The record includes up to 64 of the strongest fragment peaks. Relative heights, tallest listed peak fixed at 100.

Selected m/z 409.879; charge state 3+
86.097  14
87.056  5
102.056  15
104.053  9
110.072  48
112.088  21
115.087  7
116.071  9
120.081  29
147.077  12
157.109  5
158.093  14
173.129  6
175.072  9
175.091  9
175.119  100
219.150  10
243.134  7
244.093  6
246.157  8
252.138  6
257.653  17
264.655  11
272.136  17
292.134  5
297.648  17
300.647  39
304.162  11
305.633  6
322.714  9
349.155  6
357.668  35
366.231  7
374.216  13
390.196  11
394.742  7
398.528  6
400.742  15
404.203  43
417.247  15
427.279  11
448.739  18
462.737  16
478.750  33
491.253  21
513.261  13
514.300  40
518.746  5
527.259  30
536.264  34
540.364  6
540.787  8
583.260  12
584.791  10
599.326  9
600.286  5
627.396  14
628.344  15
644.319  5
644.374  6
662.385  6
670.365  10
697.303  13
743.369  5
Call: RDGRDNPLER
Posterior probability: 99%
Lower-ranked matches: n/a
Mods: none
Chemical formula: C48H82N20O18
Calculated monoisotopic mass: 1226.6116 Da
Explained intensity: 59%
Bonds covered: 8 of 9
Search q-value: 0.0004
Protein: Peptidyl-prolyl cis-trans isomerase (ppiB, A0A0S4KTT3)
Protein's organism: Candidatus Nitrospira
Precursor neutral mass: 1226.615 Da
Stretches of unproven order: G3-R4
Annotated peaks:
86.097  14 <immonium L/I>
87.056  5 <immonium N>
102.056  15 <immonium E>
104.053  9 <?>
110.072  48 <?>
112.088  21 <immonium R-NH3>
115.087  7 <?>
116.071  9 <?>
120.081  29 <?>
147.077  12 <?>
157.109  5 <y1-H2O>
158.093  14 <y1-NH3>
173.129  6 <?>
175.072  9 <?>
175.091  9 <?>
175.119  100 <y1>
219.150  10 <?>
243.134  7 <b4 2+>
244.093  6 <?>
246.157  8 <?>
252.138  6 <?>
257.653  17 <y4 2+>
264.655  11 <?>
272.136  17 <b2>
292.134  5 <b5-NH3 2+>
297.648  17 <?>
300.647  39 <b5 2+>
304.162  11 <y2>
305.633  6 <?>
322.714  9 <?>
349.155  6 <b6-NH3 2+>
357.668  35 <b6 2+>
366.231  7 <?>
374.216  13 <?>
390.196  11 <?>
394.742  7 <?>
398.528  6 <?>
400.742  15 <?>
404.203  43 <precursor-NH3 3+>
417.247  15 <y3>
427.279  11 <?>
448.739  18 <?>
462.737  16 <b8 2+>
478.750  33 <y8 2+>
491.253  21 <?>
513.261  13 <?>
514.300  40 <y4>
518.746  5 <b9-NH3 2+>
527.259  30 <b9 2+>
536.264  34 <y9 2+>
540.364  6 <?>
540.787  8 <?>
583.260  12 <b5-NH3>
584.791  10 <?>
599.326  9 <?>
600.286  5 <b5>
627.396  14 <?>
628.344  15 <y5>
644.319  5 <?>
644.374  6 <?>
662.385  6 <?>
670.365  10 <?>
697.303  13 <b6-NH3>
743.369  5 <y6>

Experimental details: The material is from Candidatus Nitrospira inopinata. Digested with trypsin. Precursors were fragmented using HCD; instrument: Q Exactive HF.